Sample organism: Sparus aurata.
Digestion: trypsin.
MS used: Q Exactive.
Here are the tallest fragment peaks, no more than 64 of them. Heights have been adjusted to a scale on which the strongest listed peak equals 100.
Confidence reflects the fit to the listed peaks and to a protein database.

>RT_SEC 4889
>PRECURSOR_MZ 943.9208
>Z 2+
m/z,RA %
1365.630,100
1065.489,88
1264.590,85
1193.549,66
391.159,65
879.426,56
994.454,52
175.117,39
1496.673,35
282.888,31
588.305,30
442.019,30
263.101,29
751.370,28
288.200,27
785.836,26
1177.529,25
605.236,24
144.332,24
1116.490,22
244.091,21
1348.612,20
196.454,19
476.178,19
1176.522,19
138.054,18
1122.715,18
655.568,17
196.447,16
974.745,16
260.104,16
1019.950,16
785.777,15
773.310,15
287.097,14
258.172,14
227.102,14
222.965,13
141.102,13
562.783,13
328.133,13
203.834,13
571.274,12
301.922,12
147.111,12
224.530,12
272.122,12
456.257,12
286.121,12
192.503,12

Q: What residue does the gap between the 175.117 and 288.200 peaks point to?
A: gap=113.083; residue=leucine or isoleucine (L/I); residue mass=113.084

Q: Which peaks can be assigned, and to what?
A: y1 (175.117), internal DQ (244.091), internal QM (260.104), b2 (263.101), y2 (288.200), b3 (391.159), internal DQMT (476.178), y5-NH3 (571.274), y5 (588.305), b5-H2O (605.236), y6 (751.370), y7 (879.426), y8 (994.454), y9 (1065.489), y10-NH3 (1176.522), y10-NH3 iso1 (1177.529), y10 (1193.549), y11 (1264.590), y12-NH3 (1348.612), y12 (1365.630), y13 (1496.673)

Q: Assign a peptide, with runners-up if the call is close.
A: FDQMTAQADQYGNELR
Match probability: 99%
Runners-up: none

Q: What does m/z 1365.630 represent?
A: The m/z 1365.630 peak is y12, meaning the last 12 residues (TAQADQYGNELR), charge 1+.